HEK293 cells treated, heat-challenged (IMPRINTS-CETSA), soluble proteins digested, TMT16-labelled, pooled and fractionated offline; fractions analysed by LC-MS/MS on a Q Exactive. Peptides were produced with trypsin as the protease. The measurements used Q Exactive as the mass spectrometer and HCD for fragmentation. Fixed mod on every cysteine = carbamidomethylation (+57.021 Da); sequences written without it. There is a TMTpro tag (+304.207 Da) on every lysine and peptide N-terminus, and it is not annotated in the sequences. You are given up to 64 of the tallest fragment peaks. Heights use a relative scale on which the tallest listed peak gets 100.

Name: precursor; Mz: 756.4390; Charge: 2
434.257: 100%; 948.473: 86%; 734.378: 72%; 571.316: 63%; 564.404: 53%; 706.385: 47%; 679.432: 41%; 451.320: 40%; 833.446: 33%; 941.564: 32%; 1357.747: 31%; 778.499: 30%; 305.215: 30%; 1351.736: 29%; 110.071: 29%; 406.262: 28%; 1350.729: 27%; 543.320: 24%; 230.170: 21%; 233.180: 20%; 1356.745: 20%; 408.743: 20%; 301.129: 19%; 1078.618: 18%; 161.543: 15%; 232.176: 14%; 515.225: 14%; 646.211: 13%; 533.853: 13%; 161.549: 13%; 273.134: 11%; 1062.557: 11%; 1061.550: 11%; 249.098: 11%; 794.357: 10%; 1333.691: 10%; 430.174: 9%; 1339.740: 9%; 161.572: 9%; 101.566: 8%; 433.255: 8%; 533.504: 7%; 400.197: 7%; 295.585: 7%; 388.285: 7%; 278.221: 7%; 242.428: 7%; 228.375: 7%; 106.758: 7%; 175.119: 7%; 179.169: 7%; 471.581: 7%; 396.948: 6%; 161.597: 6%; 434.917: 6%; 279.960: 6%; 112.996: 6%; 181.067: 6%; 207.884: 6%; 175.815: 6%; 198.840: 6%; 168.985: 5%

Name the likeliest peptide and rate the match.
EHYVDLK 99%

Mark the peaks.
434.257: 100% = b_1; 948.473: 86% = b_5; 734.378: 72% = b_3; 571.316: 63% = b_2; 564.404: 53% = y_2; 706.385: 47% = a_3; 679.432: 41% = y_3; 451.320: 40% = y_1; 833.446: 33% = b_4; 941.564: 32% = y_5; 1357.747: 31% = n/a; 778.499: 30% = y_4; 305.215: 30% = whole tag; 1351.736: 29% = n/a; 110.071: 29% = imm(H); 406.262: 28% = a_1; 1350.729: 27% = n/a; 543.320: 24% = a_2; 230.170: 21% = n/a; 233.180: 20% = n/a; 1356.745: 20% = n/a; 408.743: 20% = n/a; 301.129: 19% = int. HY; 1078.618: 18% = y_6; 161.543: 15% = n/a; 232.176: 14% = n/a; 515.225: 14% = int. HYVD; 646.211: 13% = n/a; 533.853: 13% = n/a; 161.549: 13% = n/a; 273.134: 11% = int. HY-CO; 1062.557: 11% = b_6 M+1; 1061.550: 11% = b_6; 249.098: 11% = n/a; 794.357: 10% = n/a; 1333.691: 10% = n/a; 430.174: 9% = n/a; 1339.740: 9% = n/a; 161.572: 9% = n/a; 101.566: 8% = n/a; 433.255: 8% = n/a; 533.504: 7% = n/a; 400.197: 7% = int. HYV; 295.585: 7% = n/a; 388.285: 7% = n/a; 278.221: 7% = n/a; 242.428: 7% = n/a; 228.375: 7% = n/a; 106.758: 7% = n/a; 175.119: 7% = n/a; 179.169: 7% = n/a; 471.581: 7% = n/a; 396.948: 6% = n/a; 161.597: 6% = n/a; 434.917: 6% = n/a; 279.960: 6% = n/a; 112.996: 6% = n/a; 181.067: 6% = n/a; 207.884: 6% = n/a; 175.815: 6% = n/a; 198.840: 6% = n/a; 168.985: 5% = n/a

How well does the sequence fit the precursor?
The theoretical m/z is 756.4393, which gives an error of -0.4 ppm.

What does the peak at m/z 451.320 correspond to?
At m/z 451.320 the ion is y_1, which denotes the last residue (K), charge 1+.